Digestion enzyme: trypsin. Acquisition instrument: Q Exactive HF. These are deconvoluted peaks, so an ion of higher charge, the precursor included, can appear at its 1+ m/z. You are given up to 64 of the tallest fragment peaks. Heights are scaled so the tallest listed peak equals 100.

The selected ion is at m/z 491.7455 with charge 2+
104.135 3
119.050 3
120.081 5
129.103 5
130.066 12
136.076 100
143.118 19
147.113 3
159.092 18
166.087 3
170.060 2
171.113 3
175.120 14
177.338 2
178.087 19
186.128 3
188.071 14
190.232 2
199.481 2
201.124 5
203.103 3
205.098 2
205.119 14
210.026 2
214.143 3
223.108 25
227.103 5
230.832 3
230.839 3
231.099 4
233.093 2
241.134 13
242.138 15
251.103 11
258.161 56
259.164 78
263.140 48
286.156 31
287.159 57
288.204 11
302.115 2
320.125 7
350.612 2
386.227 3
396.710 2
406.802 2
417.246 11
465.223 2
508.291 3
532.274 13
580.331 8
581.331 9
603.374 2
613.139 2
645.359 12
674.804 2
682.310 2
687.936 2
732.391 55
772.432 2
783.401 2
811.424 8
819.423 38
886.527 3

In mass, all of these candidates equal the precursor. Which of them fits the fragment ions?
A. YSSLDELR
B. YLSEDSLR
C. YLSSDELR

A, i.e. YSSLDELR.

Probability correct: 0.99
Peak identities:
m/z 136.076: Y immonium
m/z 175.120: y1
m/z 223.108: a2
m/z 233.093: b2-H2O
m/z 251.103: b2
m/z 288.204: y2
m/z 320.125: b3-H2O
m/z 417.246: y3
m/z 532.274: y4
m/z 645.359: y5
m/z 732.391: y6
m/z 819.423: y7